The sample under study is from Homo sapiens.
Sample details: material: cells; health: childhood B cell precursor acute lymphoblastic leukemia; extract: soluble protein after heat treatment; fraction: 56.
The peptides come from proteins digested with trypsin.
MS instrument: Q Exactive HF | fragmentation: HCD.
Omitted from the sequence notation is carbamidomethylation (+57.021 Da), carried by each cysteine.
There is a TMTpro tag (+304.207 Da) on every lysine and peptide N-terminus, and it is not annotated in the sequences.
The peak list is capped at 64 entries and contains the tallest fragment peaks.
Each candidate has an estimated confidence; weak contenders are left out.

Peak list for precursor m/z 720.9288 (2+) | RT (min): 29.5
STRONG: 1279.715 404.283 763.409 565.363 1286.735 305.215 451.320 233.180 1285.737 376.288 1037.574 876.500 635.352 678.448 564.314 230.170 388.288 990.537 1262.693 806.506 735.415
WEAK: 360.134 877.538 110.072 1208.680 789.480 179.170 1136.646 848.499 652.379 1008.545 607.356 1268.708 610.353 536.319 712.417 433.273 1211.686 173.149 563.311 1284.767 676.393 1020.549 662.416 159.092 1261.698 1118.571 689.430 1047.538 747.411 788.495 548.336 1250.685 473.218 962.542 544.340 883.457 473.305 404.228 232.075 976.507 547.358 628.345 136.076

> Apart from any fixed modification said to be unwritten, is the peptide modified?
No reportable modification.

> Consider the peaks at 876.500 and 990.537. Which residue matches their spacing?
A difference of 114.037 is observed; it matches asparagine (N), residue mass 114.043.

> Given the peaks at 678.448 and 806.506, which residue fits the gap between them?
Delta = 128.058; match: glutamine (Q) (residue mass 128.059).

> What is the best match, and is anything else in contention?
VCAQINK
Certainty: 99%
Other possibilities: n/a

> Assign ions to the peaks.
451.320: y(1) | 565.363: y(2) | 678.448: y(3) | 806.506: y(4) | 877.538: y(5) | 1037.574: y(6) | 404.283: b(1) | 564.314: b(2) | 635.352: b(3) | 763.409: b(4) | 876.500: b(5) | 990.537: b(6) | 548.336: y(2)-NH3 | 788.495: y(4)-H2O | 789.480: y(4)-NH3 | 1020.549: y(6)-NH3 | 376.288: a(1) | 536.319: a(2) | 607.356: a(3) | 735.415: a(4) | 848.499: a(5) | 962.542: a(6) | 712.417: prec-NH3++ | 232.075: CA internal | 360.134: CAQ internal | 473.218: CAQI internal | 305.215: intact tag

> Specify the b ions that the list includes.
b1, b2, b3, b4, b5 and b6.

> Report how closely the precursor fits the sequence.
The error is +1.0 ppm relative to the theoretical m/z of 720.9281.

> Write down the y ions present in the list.
y1, y2, y3, y4, y5 and y6.